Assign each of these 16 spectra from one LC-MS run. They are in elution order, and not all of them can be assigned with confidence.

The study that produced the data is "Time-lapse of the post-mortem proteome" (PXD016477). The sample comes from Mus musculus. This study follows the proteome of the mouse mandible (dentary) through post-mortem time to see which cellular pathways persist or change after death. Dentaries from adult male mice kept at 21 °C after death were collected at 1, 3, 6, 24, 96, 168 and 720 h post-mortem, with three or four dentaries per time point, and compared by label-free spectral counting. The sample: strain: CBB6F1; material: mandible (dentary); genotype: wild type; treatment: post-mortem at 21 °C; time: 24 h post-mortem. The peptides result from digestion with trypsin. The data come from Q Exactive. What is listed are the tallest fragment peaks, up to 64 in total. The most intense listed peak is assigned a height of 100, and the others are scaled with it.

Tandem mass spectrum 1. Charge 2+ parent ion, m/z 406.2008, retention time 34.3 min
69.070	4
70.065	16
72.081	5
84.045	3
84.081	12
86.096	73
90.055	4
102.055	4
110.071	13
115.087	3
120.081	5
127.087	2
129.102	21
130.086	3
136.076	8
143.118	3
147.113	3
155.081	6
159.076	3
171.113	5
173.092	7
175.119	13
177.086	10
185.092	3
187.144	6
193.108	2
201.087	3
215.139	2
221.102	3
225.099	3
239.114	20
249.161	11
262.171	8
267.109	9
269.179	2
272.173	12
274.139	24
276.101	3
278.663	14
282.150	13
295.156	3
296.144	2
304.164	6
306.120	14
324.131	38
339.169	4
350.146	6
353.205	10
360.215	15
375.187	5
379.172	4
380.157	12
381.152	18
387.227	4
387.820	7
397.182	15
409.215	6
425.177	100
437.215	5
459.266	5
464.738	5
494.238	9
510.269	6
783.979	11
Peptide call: IGEHTPSA [favoured, 70%]; or another sequence or form [outside chance, 30%]
Fragment matches:
425.177,int. GEHT
86.096,imm L/I
324.131,int. GEH
274.139,y3
70.065,imm P
306.120,int. GEH-H2O
110.071,imm H
177.086,y2
494.238,y5-H2O
375.187,y4
171.113,b2
437.215,b4
90.055,y1
102.055,imm E
84.045,imm E-H2O
159.076,y2-H2O
143.118,a2

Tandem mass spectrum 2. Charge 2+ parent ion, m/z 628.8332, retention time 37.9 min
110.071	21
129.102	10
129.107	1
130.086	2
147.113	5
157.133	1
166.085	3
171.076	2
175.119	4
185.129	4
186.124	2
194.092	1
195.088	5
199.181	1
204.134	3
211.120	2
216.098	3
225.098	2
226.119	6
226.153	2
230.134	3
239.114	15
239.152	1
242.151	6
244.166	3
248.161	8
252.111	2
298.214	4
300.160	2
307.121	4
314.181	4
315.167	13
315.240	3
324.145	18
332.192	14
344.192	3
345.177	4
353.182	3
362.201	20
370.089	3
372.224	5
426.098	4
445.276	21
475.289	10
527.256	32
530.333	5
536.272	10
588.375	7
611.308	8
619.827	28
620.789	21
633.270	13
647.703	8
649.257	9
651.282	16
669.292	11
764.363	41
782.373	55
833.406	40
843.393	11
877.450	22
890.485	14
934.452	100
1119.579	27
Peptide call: HTQNTSLINTK [secure, 99%]
Bonds covered: 8 of 10 | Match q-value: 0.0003
Fragment matches:
782.373,b7
764.363,b7-H2O
619.827,p-H2O^2
1119.579,y10
877.450,b8-H2O
110.071,imm H
362.201,y3
651.282,b6-H2O
239.114,b2
890.485,y8
669.292,b6
129.102,y1-H2O
475.289,y4
248.161,y2
588.375,y5
147.113,y1
345.177,y3-NH3
216.098,int. NT
344.192,y3-H2O
130.086,y1-NH3
211.120,a2

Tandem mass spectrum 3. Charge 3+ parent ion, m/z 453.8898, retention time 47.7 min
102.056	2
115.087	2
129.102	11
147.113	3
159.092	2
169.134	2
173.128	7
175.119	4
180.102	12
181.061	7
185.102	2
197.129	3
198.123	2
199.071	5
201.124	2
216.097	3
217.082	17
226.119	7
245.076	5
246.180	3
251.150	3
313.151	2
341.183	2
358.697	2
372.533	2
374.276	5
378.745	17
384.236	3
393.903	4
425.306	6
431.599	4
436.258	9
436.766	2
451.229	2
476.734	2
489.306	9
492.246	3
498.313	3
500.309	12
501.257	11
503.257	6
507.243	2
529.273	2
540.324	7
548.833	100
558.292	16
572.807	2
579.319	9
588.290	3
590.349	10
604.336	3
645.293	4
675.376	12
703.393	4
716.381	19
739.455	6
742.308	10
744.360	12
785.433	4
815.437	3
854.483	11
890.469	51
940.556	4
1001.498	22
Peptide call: DEPQSQWDKVK [secure, 99%]
Bonds covered: 7 of 10 | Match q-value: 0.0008
Fragment matches:
890.469,y7
1001.498,y8-NH3
217.082,a2
558.292,y9^2
675.376,y5
501.257,y8-NH3^2
129.102,y1-H2O
742.308,int. PQSQWD
489.306,y4
245.076,b2
374.276,y3
785.433,y6-H2O
246.180,y2
147.113,y1
313.151,int. PQS
529.273,int. WDKV
372.533,y9^3
102.056,imm E
159.092,imm W

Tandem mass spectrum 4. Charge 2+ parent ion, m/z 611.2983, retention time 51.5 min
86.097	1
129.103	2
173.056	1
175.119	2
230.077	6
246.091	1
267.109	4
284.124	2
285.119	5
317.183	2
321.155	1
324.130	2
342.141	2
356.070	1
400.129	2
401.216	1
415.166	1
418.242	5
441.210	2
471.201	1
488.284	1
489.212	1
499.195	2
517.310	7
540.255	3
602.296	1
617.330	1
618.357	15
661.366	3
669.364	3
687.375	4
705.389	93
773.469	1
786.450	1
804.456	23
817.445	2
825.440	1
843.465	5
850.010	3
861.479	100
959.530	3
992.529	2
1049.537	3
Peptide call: GDGMGVSTVTAAR [secure, 99%]
Bonds covered: 9 of 12 | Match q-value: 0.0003
Fragment matches:
861.479,y9
705.389,y7
804.456,y8
618.357,y6
517.310,y5
230.077,b3
418.242,y4
843.465,y9-H2O
687.375,y7-H2O
1049.537,y11
499.195,b6-H2O
400.129,b5-H2O
175.119,y1
401.216,y4-NH3
173.056,b2
786.450,y8-H2O
246.091,int. GMG
602.296,p-H2O^2

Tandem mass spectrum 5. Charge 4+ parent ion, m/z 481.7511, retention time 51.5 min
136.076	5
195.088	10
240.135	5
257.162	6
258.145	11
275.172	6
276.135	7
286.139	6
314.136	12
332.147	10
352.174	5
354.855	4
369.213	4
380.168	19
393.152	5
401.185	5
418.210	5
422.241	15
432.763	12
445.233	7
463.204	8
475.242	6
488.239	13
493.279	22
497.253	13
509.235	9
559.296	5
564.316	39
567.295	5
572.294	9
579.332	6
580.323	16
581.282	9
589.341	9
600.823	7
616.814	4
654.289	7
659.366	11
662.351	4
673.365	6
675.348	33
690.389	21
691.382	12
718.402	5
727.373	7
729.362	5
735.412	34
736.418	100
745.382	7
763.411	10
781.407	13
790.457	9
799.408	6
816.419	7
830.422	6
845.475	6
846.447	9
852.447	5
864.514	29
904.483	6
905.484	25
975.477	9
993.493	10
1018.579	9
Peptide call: GHHLGKDFTPAAQAAFQK [secure, 99%]
Bonds covered: 11 of 17 | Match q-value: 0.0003
Fragment matches:
564.316,y5
675.348,y6-NH3
493.279,y4
422.241,y3
497.253,b9^2
488.239,b9-H2O^2
314.136,b3-H2O
258.145,y2-NH3
993.493,b9
763.411,y7
195.088,b2
332.147,b3
572.294,b11-H2O^2
975.477,b9-H2O
745.382,b7
727.373,b7-H2O
816.419,b16-H2O^2
445.233,b4
257.162,y2-H2O
275.172,y2
240.135,int. PAA
418.210,int. QAAF
616.814,b12^2

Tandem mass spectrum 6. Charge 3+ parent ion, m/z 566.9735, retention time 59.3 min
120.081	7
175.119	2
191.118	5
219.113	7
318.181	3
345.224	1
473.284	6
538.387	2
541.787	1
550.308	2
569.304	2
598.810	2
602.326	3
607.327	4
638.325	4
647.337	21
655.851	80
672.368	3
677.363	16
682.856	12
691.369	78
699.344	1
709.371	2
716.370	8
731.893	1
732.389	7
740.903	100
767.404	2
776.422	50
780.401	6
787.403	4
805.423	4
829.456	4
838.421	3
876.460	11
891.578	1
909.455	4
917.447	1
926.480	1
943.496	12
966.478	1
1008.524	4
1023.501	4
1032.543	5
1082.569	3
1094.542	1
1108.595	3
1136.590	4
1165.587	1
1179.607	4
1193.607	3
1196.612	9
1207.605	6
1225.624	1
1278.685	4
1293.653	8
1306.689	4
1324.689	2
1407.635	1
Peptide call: FAVAPNRNLNEQGLR [secure, 99%]
Bonds covered: 13 of 14 | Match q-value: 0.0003
Fragment matches:
740.903,y13^2
655.851,y11^2
691.369,y12^2
776.422,y14^2
647.337,y11-NH3^2
943.496,y8
682.856,y12-NH3^2
1196.612,y10-NH3
716.370,y6
732.389,y13-NH3^2
219.113,b2
120.081,imm F
473.284,y4
191.118,a2
607.327,y10^2
829.456,y7
602.326,y5
1082.569,y9-NH3
318.181,b3
550.308,y9^2
598.810,y10-NH3^2
175.119,y1
709.371,int. PNRNLN
345.224,y3
699.344,y6-NH3
541.787,y9-NH3^2
731.893,y13-H2O^2

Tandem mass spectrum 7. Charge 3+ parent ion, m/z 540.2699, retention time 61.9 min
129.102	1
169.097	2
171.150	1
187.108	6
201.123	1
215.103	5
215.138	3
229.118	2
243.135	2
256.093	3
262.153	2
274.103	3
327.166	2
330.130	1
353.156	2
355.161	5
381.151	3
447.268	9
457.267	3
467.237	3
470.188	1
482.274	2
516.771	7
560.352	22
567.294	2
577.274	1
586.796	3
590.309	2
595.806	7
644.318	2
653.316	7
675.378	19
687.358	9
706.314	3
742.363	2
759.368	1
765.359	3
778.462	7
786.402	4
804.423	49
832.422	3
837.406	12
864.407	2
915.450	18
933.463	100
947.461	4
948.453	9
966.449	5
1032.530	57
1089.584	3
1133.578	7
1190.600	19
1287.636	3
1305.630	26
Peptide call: VDVDGTVEEDLGKSR [secure, 99%]
Bonds covered: 11 of 14 | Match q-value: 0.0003
Fragment matches:
933.463,y8
1032.530,y9
804.423,y7
1305.630,y12
560.352,y5
1190.600,y11
675.378,y6
915.450,y8-H2O
447.268,y4
1133.578,y10
595.806,y11^2
653.316,y12^2
516.771,y9^2
187.108,a2
215.103,b2
256.093,int. DGT-H2O
274.103,int. DGT
586.796,y11-H2O^2
467.237,y8^2
567.294,y10^2
262.153,y2
644.318,y12-H2O^2
229.118,int. VE
330.130,int. DVD
201.123,int. TV

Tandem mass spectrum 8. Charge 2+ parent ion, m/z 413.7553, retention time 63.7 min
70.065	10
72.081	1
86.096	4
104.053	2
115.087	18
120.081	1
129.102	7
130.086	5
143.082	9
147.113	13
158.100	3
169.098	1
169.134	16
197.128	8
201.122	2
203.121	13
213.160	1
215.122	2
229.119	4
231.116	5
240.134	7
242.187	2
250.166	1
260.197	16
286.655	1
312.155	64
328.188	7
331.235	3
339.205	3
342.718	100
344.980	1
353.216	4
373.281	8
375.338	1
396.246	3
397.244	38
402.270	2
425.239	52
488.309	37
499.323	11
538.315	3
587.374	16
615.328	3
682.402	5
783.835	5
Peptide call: AAPVDILK [secure, 99%]
Bonds covered: 6 of 7 | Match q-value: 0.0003
Fragment matches:
342.718,y6^2
312.155,int. PVD
425.239,int. PVDI
488.309,y4
115.087,a2
587.374,y5
260.197,y2
169.134,int. PV-CO
147.113,y1
70.065,imm P
143.082,b2
373.281,y3
197.128,int. PV
129.102,y1-H2O
328.188,int. VDI
240.134,b3
130.086,y1-NH3
86.096,imm L/I
229.119,int. DI
339.205,b4
242.187,y2-H2O
201.122,int. DI-CO
72.081,imm V
169.098,int. AP

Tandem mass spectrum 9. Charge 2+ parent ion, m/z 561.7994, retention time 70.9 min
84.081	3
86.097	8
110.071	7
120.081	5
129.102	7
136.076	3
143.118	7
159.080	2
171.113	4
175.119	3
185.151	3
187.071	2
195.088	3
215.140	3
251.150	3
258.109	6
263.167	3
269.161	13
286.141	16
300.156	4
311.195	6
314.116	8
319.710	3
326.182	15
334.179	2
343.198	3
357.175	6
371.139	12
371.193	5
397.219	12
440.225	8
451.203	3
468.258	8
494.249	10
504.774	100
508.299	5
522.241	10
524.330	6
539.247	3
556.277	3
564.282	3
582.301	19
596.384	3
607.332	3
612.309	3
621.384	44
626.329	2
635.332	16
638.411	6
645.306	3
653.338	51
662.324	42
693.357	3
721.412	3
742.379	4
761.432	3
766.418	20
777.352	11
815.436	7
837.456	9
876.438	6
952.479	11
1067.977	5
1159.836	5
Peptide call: VADALANAAGHL [secure, 99%]
Bonds covered: 9 of 11 | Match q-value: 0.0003
Fragment matches:
653.338,y7
766.418,y8
582.301,y6
286.141,b3
326.182,y3
269.161,y2
397.219,y4
952.479,y10
837.456,y9
86.097,imm L/I
468.258,y5
143.118,a2
110.071,imm H
258.109,int. ADA
357.175,b4
371.193,int. ADAL
171.113,b2
300.156,int. DAL
251.150,y2-H2O

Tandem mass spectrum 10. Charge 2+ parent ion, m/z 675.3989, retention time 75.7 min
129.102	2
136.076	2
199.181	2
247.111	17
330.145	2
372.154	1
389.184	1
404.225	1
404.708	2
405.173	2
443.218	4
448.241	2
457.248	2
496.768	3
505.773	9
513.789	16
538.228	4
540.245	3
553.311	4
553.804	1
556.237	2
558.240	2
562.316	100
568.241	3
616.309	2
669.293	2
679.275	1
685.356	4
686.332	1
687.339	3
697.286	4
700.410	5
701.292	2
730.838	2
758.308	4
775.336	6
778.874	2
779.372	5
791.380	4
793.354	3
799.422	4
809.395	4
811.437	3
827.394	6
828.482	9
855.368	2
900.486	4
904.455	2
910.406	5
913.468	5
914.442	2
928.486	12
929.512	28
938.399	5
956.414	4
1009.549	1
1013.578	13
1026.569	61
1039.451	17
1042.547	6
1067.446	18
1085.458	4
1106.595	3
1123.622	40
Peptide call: LLPPTQNNRIAL [probable, 90%]
Bonds covered: 4 of 11 | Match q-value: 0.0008
Fragment matches:
562.316,y10^2
1026.569,y9
1123.622,y10
929.512,y8
513.789,y9^2
700.410,y6
553.311,y10-H2O^2
1106.595,y10-NH3
811.437,y7-NH3
199.181,a2
553.804,y10-NH3^2
1009.549,y9-NH3

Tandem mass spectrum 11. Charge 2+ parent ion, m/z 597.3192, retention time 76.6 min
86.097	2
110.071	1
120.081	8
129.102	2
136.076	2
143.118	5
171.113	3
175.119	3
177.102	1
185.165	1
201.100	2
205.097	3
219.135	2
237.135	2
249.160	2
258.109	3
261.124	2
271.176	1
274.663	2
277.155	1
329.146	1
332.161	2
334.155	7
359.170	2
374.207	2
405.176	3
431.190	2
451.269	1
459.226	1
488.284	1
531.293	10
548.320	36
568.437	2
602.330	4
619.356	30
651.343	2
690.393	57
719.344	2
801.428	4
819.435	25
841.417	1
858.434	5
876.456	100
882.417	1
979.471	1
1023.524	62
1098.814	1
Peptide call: AVFGEAAPYLR [secure, 99%]
Bonds covered: 8 of 10 | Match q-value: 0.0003
Fragment matches:
876.456,y8
1023.524,y9
690.393,y6
548.320,y4
619.356,y5
819.435,y7
531.293,y4-NH3
120.081,imm F
143.118,a2
801.428,y7-H2O
602.330,y5-NH3
205.097,int. FG
175.119,y1
258.109,int. GEA
405.176,int. FGEA
171.113,b2
86.097,imm L/I
249.160,int. YL-CO
332.161,int. APY
374.207,int. PYL
136.076,imm Y
261.124,int. PY
451.269,y3
277.155,int. YL
329.146,int. GEAA
271.176,y2-NH3
177.102,int. FG-CO

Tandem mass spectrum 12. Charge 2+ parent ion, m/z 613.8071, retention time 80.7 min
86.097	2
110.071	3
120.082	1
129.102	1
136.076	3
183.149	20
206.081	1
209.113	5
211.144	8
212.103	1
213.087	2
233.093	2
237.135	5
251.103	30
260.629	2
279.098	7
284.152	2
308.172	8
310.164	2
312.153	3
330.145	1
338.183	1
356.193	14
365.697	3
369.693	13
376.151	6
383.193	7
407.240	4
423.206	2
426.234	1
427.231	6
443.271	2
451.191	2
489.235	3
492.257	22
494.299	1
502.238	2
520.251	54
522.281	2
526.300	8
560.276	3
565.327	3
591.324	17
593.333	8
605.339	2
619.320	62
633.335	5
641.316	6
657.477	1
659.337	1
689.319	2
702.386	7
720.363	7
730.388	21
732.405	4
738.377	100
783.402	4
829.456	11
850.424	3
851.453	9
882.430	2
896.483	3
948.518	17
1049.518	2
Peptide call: DYPLPDVAHVT [secure, 99%]
Bonds covered: 6 of 10 | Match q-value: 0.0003
Fragment matches:
738.377,y7
619.320,int. PDVAHV
520.251,int. PDVAH
251.103,a2
183.149,int. PL-CO
948.518,y9
356.193,y3
369.693,y7^2
308.172,int. VAH
593.333,int. PLPDVA
211.144,int. PL
526.300,y5
279.098,b2
720.363,y7-H2O
383.193,int. PDVA
376.151,b3
427.231,y4
237.135,int. HV
407.240,int. VAHV
136.076,imm Y
489.235,b4
110.071,imm H
213.087,int. PD
86.097,imm L/I
338.183,y3-H2O
426.234,y8^2

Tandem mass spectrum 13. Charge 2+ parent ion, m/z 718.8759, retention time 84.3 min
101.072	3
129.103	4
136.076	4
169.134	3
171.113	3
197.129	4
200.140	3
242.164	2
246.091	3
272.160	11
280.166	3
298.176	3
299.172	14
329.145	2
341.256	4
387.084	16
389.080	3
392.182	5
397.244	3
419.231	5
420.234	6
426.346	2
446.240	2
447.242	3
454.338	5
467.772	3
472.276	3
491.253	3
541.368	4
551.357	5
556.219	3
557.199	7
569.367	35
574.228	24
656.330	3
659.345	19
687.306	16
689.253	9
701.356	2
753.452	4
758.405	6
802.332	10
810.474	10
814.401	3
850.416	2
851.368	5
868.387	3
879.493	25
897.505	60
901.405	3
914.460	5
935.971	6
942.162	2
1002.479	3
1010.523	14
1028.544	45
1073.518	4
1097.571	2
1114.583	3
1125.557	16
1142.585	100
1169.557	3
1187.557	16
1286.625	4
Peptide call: KIVLDPSGSMNIY [secure, 99%]
Bonds covered: 8 of 12 | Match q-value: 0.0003
Fragment matches:
1142.585,b11
897.505,b9
1028.544,b10
569.367,b5
879.493,b9-H2O
574.228,int. PSGSMN
1125.557,b11-NH3
810.474,b8
551.357,b5-H2O
851.368,y8-NH3
454.338,b4
392.182,y3-NH3
541.368,a5
753.452,b7
136.076,imm Y
341.256,b3
868.387,y8
246.091,int. MN
426.346,a4
329.145,int. PSGS

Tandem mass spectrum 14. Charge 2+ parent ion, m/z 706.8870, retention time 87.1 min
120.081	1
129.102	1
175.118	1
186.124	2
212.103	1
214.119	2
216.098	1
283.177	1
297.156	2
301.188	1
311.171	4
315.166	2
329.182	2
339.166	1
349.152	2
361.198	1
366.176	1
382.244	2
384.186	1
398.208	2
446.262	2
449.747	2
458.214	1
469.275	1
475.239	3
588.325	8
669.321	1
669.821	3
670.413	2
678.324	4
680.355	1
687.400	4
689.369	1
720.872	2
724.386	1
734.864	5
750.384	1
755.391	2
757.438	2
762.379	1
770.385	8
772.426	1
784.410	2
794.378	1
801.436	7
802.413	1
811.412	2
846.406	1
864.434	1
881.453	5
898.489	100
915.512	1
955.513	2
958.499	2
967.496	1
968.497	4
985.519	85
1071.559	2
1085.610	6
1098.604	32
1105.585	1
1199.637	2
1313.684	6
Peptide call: VGGTLSPNVLNWR [secure, 99%]
Bonds covered: 10 of 12 | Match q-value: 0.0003
Fragment matches:
898.489,y7
985.519,y8
1098.604,y9
588.325,y4
801.436,y6
1313.684,y12
968.497,y8-NH3
311.171,int. PNV
475.239,y3
297.156,b4-H2O
214.119,b3
449.747,y7^2
186.124,a3
329.182,int. GGTL
315.166,b4
784.410,y6-NH3
361.198,y2
129.102,a2
216.098,int. GGT
458.214,y3-NH3
175.118,y1
212.103,int. PN

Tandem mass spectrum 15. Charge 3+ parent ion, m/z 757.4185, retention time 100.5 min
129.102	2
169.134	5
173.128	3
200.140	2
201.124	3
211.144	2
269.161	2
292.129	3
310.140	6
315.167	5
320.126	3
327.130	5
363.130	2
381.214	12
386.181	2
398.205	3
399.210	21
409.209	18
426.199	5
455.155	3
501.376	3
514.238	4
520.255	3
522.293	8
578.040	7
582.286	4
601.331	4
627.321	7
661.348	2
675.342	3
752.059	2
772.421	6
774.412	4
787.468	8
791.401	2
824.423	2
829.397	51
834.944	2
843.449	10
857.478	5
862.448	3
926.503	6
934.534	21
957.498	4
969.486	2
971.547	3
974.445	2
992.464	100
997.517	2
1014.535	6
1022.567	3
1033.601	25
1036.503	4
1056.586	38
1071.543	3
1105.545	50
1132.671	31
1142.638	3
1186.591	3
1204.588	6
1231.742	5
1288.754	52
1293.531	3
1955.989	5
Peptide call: SLNLEPDNVGVVVFGNDKLIK [secure, 99%]
Bonds covered: 10 of 20 | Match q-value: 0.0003
Fragment matches:
1288.754,y12
1132.671,y10
1033.601,y9
934.534,y8
787.468,y7
426.199,int. PDNV
1231.742,y11
315.167,b3
857.478,y16^2
327.130,int. PDN
582.286,int. PDNVGV
173.128,a2
201.124,b2
501.376,y4
129.102,y1-H2O
997.517,b19-NH3^2

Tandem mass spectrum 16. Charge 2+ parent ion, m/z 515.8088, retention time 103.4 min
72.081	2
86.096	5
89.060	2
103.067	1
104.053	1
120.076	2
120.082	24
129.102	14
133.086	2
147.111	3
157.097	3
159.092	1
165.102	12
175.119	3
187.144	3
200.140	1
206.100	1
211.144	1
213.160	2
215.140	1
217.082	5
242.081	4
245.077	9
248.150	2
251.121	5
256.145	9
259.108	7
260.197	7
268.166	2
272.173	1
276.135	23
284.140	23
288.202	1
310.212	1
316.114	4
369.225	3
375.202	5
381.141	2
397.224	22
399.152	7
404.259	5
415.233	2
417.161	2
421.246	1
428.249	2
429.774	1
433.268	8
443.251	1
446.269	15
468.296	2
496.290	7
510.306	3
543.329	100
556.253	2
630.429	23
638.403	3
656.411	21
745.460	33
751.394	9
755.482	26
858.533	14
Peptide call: FQVLPWLK [secure, 99%]
Bonds covered: 5 of 7 | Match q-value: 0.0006
Fragment matches:
543.329,y4
755.482,y6
120.082,imm F
284.140,int. PW
276.135,b2
397.224,int. LPW
656.411,y5
129.102,y1-H2O
256.145,int. PW-CO
496.290,int. VLPW
260.197,y2
259.108,b2-NH3
375.202,b3
86.096,imm L/I
147.111,y1
510.306,int. LPWL
72.081,imm V
213.160,int. VL
211.144,int. LP
159.092,imm W
310.212,int. VLP